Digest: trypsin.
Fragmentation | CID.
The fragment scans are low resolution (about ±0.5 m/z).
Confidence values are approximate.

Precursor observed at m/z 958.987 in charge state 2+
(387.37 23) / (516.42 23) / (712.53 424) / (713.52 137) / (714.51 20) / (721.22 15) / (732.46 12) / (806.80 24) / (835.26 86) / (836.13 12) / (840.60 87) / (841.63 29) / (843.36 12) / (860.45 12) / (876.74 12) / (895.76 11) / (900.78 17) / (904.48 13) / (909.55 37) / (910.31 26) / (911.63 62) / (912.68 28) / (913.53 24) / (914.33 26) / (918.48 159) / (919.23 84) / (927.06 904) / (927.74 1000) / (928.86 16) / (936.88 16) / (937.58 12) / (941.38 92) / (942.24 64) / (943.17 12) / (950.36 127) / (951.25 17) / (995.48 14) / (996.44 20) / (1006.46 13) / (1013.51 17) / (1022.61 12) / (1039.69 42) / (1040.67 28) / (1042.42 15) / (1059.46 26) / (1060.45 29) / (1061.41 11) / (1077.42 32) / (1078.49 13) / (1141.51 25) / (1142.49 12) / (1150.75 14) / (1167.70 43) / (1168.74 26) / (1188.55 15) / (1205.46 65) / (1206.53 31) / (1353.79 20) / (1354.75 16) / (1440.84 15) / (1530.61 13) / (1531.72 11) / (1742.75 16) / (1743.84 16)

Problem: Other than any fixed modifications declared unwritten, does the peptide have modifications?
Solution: Yes. Modification entry: oxidation on M1.

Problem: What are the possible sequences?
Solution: {"M(+15.99)TGGNSWQQAKPVEIVR": "confident, 99%"}

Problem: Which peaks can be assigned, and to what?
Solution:
ion	m/z
y3	387.37
y4	516.42
y6	712.53
y7	840.60
y8	911.63
y9	1039.69
y10	1167.70
y11	1353.79
y15^2	835.26
b9	1006.46
b10	1077.42
b11	1205.46
b10-H2O	1059.46
b10-NH3	1060.45
prec-H2O^2	950.36
y6 M+1	713.52
y7 M+1	841.63
y8 M+1	912.68
y9 M+1	1040.67
b10-NH3 M+1	1061.41
b10 M+1	1078.49
y10 M+1	1168.74
b11 M+1	1206.53
y11 M+1	1354.75

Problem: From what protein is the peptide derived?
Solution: Deferrochelatase/peroxidase YfeX (A0A8W8IQC9), residues 288 to 304 (other genes whose proteins hold it: 9).

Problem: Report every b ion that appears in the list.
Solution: b9, b10 and b11.